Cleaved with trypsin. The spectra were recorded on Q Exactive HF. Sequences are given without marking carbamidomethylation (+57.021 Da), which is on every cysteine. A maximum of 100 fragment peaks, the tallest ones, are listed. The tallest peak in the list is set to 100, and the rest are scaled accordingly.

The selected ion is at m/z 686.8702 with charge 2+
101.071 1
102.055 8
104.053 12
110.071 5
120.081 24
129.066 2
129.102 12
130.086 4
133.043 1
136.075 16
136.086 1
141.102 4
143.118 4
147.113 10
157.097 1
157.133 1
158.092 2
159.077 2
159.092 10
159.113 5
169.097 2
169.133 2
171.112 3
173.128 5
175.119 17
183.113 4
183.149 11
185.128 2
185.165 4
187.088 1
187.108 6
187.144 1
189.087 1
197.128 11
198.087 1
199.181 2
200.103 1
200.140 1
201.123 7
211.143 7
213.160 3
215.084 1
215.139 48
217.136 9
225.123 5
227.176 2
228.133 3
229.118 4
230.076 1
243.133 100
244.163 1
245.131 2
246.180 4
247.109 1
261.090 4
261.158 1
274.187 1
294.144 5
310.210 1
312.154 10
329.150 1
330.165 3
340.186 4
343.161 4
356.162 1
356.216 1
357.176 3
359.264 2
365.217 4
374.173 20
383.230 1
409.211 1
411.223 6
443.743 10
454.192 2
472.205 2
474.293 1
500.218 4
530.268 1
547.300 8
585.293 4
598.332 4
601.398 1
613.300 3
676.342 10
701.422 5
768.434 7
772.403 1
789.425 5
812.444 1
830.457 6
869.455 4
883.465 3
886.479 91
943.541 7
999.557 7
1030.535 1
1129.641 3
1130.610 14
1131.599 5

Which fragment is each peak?
102.055 is immonium E, 104.053 is immonium M, 133.043 is immonium C(cam), 158.092 is y1-17, 175.119 is y1, 183.149 is int LP-28, 185.165 is int IV-28, 211.143 is int LP, 213.160 is int IV, 215.139 is a2, 217.136 is int ML-28, 225.123 is b2-18, 243.133 is b2, 245.131 is int ML, 261.090 is int EM, 274.187 is y2, 330.165 is y5-17^2+, 340.186 is int PIE, 356.162 is b3-18, 374.173 is b3, 443.743 is y7^2+, 500.218 is int PIEC, 547.300 is y4, 613.300 is int PIECI, 676.342 is y5, 772.403 is y6-17, 789.425 is y6, 869.455 is y7-17, 886.479 is y7, 999.557 is y8, 1130.610 is y9

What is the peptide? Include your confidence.
LEMLPIECIVR [near certain]
Another precursor seems to contribute: EIKDECPSAFDGLYFLR (3+, m/z 687.33): 598.332 is y4, 768.434 is y6, 883.465 is y7, 1030.535 is y8